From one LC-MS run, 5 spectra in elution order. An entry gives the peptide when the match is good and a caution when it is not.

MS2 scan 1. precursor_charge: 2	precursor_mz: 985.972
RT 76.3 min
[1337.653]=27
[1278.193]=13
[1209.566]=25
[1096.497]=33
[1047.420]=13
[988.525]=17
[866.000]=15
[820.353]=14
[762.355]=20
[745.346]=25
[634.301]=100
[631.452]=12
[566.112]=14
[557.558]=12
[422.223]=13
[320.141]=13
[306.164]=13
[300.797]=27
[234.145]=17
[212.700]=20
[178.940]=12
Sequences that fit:
#1 KGGETSEMYLIQPDTSSK (highly likely, 90%)
Modified residues: none
Ion assignments:
[1337.653]=27 <b12>
[1278.193]=13 <n/a>
[1209.566]=25 <b11>
[1096.497]=33 <b10>
[1047.420]=13 <n/a>
[988.525]=17 <y9>
[866.000]=15 <n/a>
[820.353]=14 <b8>
[762.355]=20 <y7>
[745.346]=25 <y7-NH3>
[634.301]=100 <y6>
[631.452]=12 <n/a>
[566.112]=14 <n/a>
[557.558]=12 <n/a>
[422.223]=13 <y4>
[320.141]=13 <n/a>
[306.164]=13 <n/a>
[300.797]=27 <n/a>
[234.145]=17 <y2>
[212.700]=20 <n/a>
[178.940]=12 <n/a>

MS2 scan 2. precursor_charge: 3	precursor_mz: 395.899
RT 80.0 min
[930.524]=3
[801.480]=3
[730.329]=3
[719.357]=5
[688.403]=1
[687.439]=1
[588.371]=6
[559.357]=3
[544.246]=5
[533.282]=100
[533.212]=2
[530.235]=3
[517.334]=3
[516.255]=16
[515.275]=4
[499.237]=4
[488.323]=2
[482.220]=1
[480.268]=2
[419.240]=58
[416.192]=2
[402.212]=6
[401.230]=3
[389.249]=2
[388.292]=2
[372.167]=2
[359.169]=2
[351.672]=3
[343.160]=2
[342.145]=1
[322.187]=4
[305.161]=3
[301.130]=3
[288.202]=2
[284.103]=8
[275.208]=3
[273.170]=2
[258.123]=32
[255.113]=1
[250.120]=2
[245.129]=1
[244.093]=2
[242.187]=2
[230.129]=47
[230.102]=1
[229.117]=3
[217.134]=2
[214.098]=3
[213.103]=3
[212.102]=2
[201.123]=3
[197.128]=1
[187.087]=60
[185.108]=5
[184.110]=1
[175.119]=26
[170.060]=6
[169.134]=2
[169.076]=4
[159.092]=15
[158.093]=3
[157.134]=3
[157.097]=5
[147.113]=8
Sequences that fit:
#1 VGVENVAELKK (highly likely, 90%)
Modified residues: none
Ion assignments:
[930.524]=3 <y8>
[801.480]=3 <y7>
[730.329]=3 <n/a>
[719.357]=5 <n/a>
[688.403]=1 <n/a>
[687.439]=1 <y6>
[588.371]=6 <y5>
[559.357]=3 <n/a>
[544.246]=5 <n/a>
[533.282]=100 <n/a>
[533.212]=2 <n/a>
[530.235]=3 <n/a>
[517.334]=3 <y4>
[516.255]=16 <n/a>
[515.275]=4 <n/a>
[499.237]=4 <n/a>
[488.323]=2 <n/a>
[482.220]=1 <b5-NH3>
[480.268]=2 <n/a>
[419.240]=58 <n/a>
[416.192]=2 <n/a>
[402.212]=6 <n/a>
[401.230]=3 <n/a>
[389.249]=2 <n/a>
[388.292]=2 <y3>
[372.167]=2 <n/a>
[359.169]=2 <n/a>
[351.672]=3 <n/a>
[343.160]=2 <n/a>
[342.145]=1 <n/a>
[322.187]=4 <n/a>
[305.161]=3 <n/a>
[301.130]=3 <n/a>
[288.202]=2 <n/a>
[284.103]=8 <n/a>
[275.208]=3 <y2>
[273.170]=2 <n/a>
[258.123]=32 <n/a>
[255.113]=1 <n/a>
[250.120]=2 <n/a>
[245.129]=1 <n/a>
[244.093]=2 <n/a>
[242.187]=2 <n/a>
[230.129]=47 <n/a>
[230.102]=1 <n/a>
[229.117]=3 <n/a>
[217.134]=2 <n/a>
[214.098]=3 <n/a>
[213.103]=3 <n/a>
[212.102]=2 <n/a>
[201.123]=3 <n/a>
[197.128]=1 <n/a>
[187.087]=60 <n/a>
[185.108]=5 <n/a>
[184.110]=1 <n/a>
[175.119]=26 <n/a>
[170.060]=6 <n/a>
[169.134]=2 <n/a>
[169.076]=4 <n/a>
[159.092]=15 <n/a>
[158.093]=3 <n/a>
[157.134]=3 <n/a>
[157.097]=5 <b2>
[147.113]=8 <y1>

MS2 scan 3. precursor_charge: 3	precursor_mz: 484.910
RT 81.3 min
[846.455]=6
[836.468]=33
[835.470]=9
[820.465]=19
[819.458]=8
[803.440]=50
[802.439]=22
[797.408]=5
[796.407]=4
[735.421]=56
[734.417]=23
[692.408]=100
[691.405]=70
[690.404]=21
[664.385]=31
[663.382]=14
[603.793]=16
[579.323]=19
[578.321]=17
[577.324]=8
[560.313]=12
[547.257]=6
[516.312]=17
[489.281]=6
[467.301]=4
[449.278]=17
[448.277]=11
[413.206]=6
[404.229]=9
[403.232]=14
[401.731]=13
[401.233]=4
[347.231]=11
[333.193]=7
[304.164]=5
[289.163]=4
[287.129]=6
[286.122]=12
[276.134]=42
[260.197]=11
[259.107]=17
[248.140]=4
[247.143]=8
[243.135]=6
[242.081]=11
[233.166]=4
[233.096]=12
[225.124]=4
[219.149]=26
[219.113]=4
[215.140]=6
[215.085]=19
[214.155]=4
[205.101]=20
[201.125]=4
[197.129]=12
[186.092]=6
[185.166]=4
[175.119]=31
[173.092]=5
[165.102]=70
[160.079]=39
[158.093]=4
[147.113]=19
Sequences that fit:
#1 FVIGGPQGDAGVTGR with a sodium ion in place of a proton (+21.982 Da); the site is not settled (about even, 40%)
Ion assignments:
[846.455]=6 <n/a>
[836.468]=33 <n/a>
[835.470]=9 <n/a>
[820.465]=19 <n/a>
[819.458]=8 <n/a>
[803.440]=50 <n/a>
[802.439]=22 <n/a>
[797.408]=5 <n/a>
[796.407]=4 <n/a>
[735.421]=56 <n/a>
[734.417]=23 <n/a>
[692.408]=100 <n/a>
[691.405]=70 <n/a>
[690.404]=21 <n/a>
[664.385]=31 <n/a>
[663.382]=14 <n/a>
[603.793]=16 <y13²⁺>
[579.323]=19 <n/a>
[578.321]=17 <n/a>
[577.324]=8 <n/a>
[560.313]=12 <y6>
[547.257]=6 <y12²⁺>
[516.312]=17 <n/a>
[489.281]=6 <y5>
[467.301]=4 <n/a>
[449.278]=17 <n/a>
[448.277]=11 <n/a>
[413.206]=6 <n/a>
[404.229]=9 <n/a>
[403.232]=14 <n/a>
[401.731]=13 <n/a>
[401.233]=4 <n/a>
[347.231]=11 <n/a>
[333.193]=7 <y3>
[304.164]=5 <n/a>
[289.163]=4 <n/a>
[287.129]=6 <n/a>
[286.122]=12 <n/a>
[276.134]=42 <n/a>
[260.197]=11 <n/a>
[259.107]=17 <n/a>
[248.140]=4 <n/a>
[247.143]=8 <b2>
[243.135]=6 <n/a>
[242.081]=11 <n/a>
[233.166]=4 <n/a>
[233.096]=12 <n/a>
[225.124]=4 <n/a>
[219.149]=26 <a2>
[219.113]=4 <n/a>
[215.140]=6 <n/a>
[215.085]=19 <n/a>
[214.155]=4 <n/a>
[205.101]=20 <n/a>
[201.125]=4 <n/a>
[197.129]=12 <n/a>
[186.092]=6 <n/a>
[185.166]=4 <n/a>
[175.119]=31 <y1>
[173.092]=5 <n/a>
[165.102]=70 <n/a>
[160.079]=39 <n/a>
[158.093]=4 <y1-NH3>
[147.113]=19 <n/a>

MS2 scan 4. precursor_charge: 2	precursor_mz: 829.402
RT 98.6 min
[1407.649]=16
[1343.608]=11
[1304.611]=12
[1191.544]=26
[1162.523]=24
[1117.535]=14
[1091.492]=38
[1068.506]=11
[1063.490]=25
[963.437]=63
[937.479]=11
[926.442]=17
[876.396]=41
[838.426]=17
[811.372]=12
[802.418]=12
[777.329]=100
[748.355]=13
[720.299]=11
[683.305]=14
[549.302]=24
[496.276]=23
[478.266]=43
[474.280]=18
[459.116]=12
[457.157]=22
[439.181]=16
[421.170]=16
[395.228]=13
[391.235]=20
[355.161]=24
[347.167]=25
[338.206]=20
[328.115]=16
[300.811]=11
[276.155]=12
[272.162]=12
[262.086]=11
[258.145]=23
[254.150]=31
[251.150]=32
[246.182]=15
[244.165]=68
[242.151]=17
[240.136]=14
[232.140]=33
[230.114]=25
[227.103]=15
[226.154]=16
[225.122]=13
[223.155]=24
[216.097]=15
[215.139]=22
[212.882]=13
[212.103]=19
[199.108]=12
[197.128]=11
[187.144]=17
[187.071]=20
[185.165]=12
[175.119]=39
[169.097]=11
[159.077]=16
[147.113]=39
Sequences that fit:
#1 (-18.01)-EILGTAQSVGC(+57.02)NVDGR (more likely than not, 75%)
Ion assignments:
[1407.649]=16 <n/a>
[1343.608]=11 <n/a>
[1304.611]=12 <n/a>
[1191.544]=26 <n/a>
[1162.523]=24 <y11>
[1117.535]=14 <n/a>
[1091.492]=38 <y10>
[1068.506]=11 <n/a>
[1063.490]=25 <n/a>
[963.437]=63 <y9>
[937.479]=11 <n/a>
[926.442]=17 <n/a>
[876.396]=41 <y8>
[838.426]=17 <n/a>
[811.372]=12 <n/a>
[802.418]=12 <n/a>
[777.329]=100 <y7>
[748.355]=13 <n/a>
[720.299]=11 <n/a>
[683.305]=14 <n/a>
[549.302]=24 <b6-H2O>
[496.276]=23 <b5>
[478.266]=43 <b5-H2O>
[474.280]=18 <n/a>
[459.116]=12 <n/a>
[457.157]=22 <n/a>
[439.181]=16 <n/a>
[421.170]=16 <n/a>
[395.228]=13 <b4>
[391.235]=20 <n/a>
[355.161]=24 <n/a>
[347.167]=25 <y3>
[338.206]=20 <b3>
[328.115]=16 <n/a>
[300.811]=11 <n/a>
[276.155]=12 <n/a>
[272.162]=12 <LGT internal>
[262.086]=11 <n/a>
[258.145]=23 <n/a>
[254.150]=31 <LGT-H2O internal>
[251.150]=32 <n/a>
[246.182]=15 <n/a>
[244.165]=68 <n/a>
[242.151]=17 <n/a>
[240.136]=14 <n/a>
[232.140]=33 <y2>
[230.114]=25 <GTA internal>
[227.103]=15 <n/a>
[226.154]=16 <n/a>
[225.122]=13 <b2>
[223.155]=24 <n/a>
[216.097]=15 <n/a>
[215.139]=22 <n/a>
[212.882]=13 <n/a>
[212.103]=19 <GTA-H2O internal>
[199.108]=12 <n/a>
[197.128]=11 <a2>
[187.144]=17 <n/a>
[187.071]=20 <n/a>
[185.165]=12 <n/a>
[175.119]=39 <y1>
[169.097]=11 <n/a>
[159.077]=16 <n/a>
[147.113]=39 <n/a>

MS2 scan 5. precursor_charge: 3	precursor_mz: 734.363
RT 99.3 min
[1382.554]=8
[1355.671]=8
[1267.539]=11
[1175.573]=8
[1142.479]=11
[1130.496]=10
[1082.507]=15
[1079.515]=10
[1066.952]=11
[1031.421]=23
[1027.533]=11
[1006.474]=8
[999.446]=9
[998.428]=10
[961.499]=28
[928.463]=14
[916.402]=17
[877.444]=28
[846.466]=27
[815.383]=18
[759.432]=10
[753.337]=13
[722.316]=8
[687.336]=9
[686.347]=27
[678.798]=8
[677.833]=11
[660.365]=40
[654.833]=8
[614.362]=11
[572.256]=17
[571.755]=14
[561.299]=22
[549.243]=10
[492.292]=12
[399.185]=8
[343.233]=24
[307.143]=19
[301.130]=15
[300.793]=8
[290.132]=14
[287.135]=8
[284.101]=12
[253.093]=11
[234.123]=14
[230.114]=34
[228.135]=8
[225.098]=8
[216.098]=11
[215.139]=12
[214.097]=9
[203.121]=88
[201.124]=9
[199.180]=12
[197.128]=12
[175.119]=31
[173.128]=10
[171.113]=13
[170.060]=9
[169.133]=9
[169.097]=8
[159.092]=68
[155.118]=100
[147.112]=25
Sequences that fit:
#1 TQVFKDFSELEPDKFQN(+0.98)K (about even, 40%)
#2 TQVFKDFSELEPDKFQ(+0.98)NK (less likely, 5%)
The peaks do not settle the modification site.
Ion assignments (best match):
[1382.554]=8 <n/a>
[1355.671]=8 <n/a>
[1267.539]=11 <n/a>
[1175.573]=8 <n/a>
[1142.479]=11 <n/a>
[1130.496]=10 <n/a>
[1082.507]=15 <b9>
[1079.515]=10 <n/a>
[1066.952]=11 <n/a>
[1031.421]=23 <n/a>
[1027.533]=11 <n/a>
[1006.474]=8 <y8>
[999.446]=9 <n/a>
[998.428]=10 <n/a>
[961.499]=28 <n/a>
[928.463]=14 <n/a>
[916.402]=17 <n/a>
[877.444]=28 <y7>
[846.466]=27 <n/a>
[815.383]=18 <n/a>
[759.432]=10 <n/a>
[753.337]=13 <n/a>
[722.316]=8 <n/a>
[687.336]=9 <n/a>
[686.347]=27 <n/a>
[678.798]=8 <n/a>
[677.833]=11 <n/a>
[660.365]=40 <n/a>
[654.833]=8 <n/a>
[614.362]=11 <n/a>
[572.256]=17 <n/a>
[571.755]=14 <n/a>
[561.299]=22 <n/a>
[549.243]=10 <n/a>
[492.292]=12 <n/a>
[399.185]=8 <n/a>
[343.233]=24 <n/a>
[307.143]=19 <n/a>
[301.130]=15 <n/a>
[300.793]=8 <n/a>
[290.132]=14 <n/a>
[287.135]=8 <n/a>
[284.101]=12 <n/a>
[253.093]=11 <n/a>
[234.123]=14 <n/a>
[230.114]=34 <b2>
[228.135]=8 <n/a>
[225.098]=8 <n/a>
[216.098]=11 <n/a>
[215.139]=12 <n/a>
[214.097]=9 <n/a>
[203.121]=88 <n/a>
[201.124]=9 <n/a>
[199.180]=12 <n/a>
[197.128]=12 <n/a>
[175.119]=31 <n/a>
[173.128]=10 <n/a>
[171.113]=13 <n/a>
[170.060]=9 <n/a>
[169.133]=9 <n/a>
[169.097]=8 <n/a>
[159.092]=68 <n/a>
[155.118]=100 <n/a>
[147.112]=25 <y1>

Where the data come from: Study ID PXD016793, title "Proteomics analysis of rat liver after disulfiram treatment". The origin of the sample is Rattus norvegicus. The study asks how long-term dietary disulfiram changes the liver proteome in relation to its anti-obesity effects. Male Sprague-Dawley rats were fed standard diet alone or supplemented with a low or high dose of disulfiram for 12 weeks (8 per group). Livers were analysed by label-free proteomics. Conditions of this sample: strain: Sprague-Dawley; material: liver; treatment: none (standard diet alone); dose: 0 mg/kg body weight; medium: standard diet; time: 12 weeks. The enzyme used for digestion was trypsin. Spectra were recorded on Q Exactive using HCD fragmentation.